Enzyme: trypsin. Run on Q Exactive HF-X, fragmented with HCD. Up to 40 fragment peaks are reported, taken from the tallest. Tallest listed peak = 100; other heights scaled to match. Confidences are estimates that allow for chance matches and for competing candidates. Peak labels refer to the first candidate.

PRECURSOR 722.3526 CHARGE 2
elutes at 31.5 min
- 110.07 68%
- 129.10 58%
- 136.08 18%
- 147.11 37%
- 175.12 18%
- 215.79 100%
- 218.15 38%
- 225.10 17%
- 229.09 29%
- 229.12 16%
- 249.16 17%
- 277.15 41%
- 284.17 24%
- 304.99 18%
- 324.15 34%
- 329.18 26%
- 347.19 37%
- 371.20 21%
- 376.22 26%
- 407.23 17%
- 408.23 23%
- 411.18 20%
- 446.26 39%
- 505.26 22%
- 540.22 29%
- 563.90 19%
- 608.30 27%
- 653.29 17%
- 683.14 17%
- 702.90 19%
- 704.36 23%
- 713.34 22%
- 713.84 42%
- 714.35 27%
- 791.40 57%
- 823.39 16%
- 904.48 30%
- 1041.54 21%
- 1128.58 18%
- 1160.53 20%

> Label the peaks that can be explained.
147.11 [y1 +K] | 284.17 [y2 +H] | 371.20 [y3 +S] | 791.40 [y7] | 904.48 [y8 +I] | 1041.54 [y9 +H] | 1128.58 [y10 +S] | 608.30 [y11++ +S] | 229.09 [b2 +NN] | 540.22 [b5 +SSH] | 653.29 [b6 +I] | 823.39 [b8 +GL] | 1160.53 [b11 +SYS] | 129.10 [y1-H2O] | 713.34 [prec-H2O++] | 713.84 [prec-NH3++] | 225.10 [int SH] | 110.07 [imm(H)] | 136.08 [imm(Y)]

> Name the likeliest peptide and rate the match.
1. NNSSHIGLSYSHK	firm

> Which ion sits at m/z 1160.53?
For m/z 1160.53, the assignment is b11: the first 11 residues (NNSSHIGLSYS), charge 1+.